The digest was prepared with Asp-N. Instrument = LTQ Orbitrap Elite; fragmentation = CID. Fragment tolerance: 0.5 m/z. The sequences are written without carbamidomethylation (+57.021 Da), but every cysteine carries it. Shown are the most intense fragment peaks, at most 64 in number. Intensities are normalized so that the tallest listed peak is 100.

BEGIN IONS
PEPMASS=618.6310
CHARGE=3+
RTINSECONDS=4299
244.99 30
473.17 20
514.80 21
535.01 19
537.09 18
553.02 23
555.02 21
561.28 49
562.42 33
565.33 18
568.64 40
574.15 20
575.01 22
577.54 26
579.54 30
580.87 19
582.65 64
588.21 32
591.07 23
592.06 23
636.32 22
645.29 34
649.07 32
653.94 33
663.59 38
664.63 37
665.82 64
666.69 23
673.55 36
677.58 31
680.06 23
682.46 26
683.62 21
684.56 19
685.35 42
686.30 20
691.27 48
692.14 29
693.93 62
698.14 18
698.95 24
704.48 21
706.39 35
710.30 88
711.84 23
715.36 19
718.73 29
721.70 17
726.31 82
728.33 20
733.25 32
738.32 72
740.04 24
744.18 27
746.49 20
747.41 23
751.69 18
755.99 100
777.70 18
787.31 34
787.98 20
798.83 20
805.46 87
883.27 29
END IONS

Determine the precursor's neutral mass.
1852.871 Da, where the mass equals 3 times (m/z − 1.00728).

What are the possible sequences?
DEVEFICKSTGCKPIA
Chance of being right: 0.99

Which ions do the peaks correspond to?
[(244.99, "b2"), (473.17, "b4"), (555.02, "b9²⁺"), (561.28, "y10²⁺"), (588.21, "y5"), (645.29, "y6"), (691.27, "y12²⁺"), (715.36, "b6-H2O"), (728.33, "y7-H2O"), (733.25, "b6"), (746.49, "y7"), (755.99, "y13²⁺"), (777.70, "b13²⁺"), (805.46, "y14²⁺")]

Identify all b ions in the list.
b2, b4, b6, b9 and b13.

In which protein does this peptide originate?
T-complex protein 1 subunit delta (cct4, P50999), residues 320 to 335.

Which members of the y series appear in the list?
y5, y6, y7, y10, y12, y13 and y14.